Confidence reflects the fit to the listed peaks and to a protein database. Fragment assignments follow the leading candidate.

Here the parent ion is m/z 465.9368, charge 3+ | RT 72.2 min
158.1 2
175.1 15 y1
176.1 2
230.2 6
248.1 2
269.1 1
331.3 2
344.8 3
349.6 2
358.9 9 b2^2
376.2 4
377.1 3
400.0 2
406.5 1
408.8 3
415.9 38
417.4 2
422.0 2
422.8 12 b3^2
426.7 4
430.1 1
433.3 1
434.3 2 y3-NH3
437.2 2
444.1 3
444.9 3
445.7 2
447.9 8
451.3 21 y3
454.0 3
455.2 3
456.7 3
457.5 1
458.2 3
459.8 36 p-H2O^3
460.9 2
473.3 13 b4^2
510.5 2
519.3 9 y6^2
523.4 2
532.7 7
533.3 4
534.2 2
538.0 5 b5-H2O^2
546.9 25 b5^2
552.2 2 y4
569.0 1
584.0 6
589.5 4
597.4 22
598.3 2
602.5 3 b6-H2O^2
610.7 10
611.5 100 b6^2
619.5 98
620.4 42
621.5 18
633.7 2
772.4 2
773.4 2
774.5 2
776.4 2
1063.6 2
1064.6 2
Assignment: [TMT6plex]-EK[TMT6plex]QTFER
Confidence: 0.95
Modifications: a TMT 6/10/11-plex tag on the N-terminus and a TMT 6/10/11-plex tag on K2 | Molecular formula: C56[13C]8H104N14[15N]2O18 | Calculated mass: 1394.7924 Da | Precursor mass error: -2.7 ppm | Matched intensity: 42% | Backbone bonds with an ion: 6 of 6 | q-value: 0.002 | Protein: Threonine--tRNA ligase 1, cytoplasmic (Tars1, Q5XHY5) | Protein positions: 184-190 | Taxon: Rattus norvegicus | Order taken from the database: none

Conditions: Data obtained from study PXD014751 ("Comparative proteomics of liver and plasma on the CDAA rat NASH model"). The sample is from Rattus norvegicus. Conditions of this sample: strain: Han Wistar (RjHan:WI); time: 12 weeks on diet; diet: CDAA and CSAA animals mixed in one TMT plex. Digestion protease: trypsin. Recorded with CID fragmentation (instrument: Orbitrap Fusion Lumos). Fragment m/z values are accurate only to about 0.5.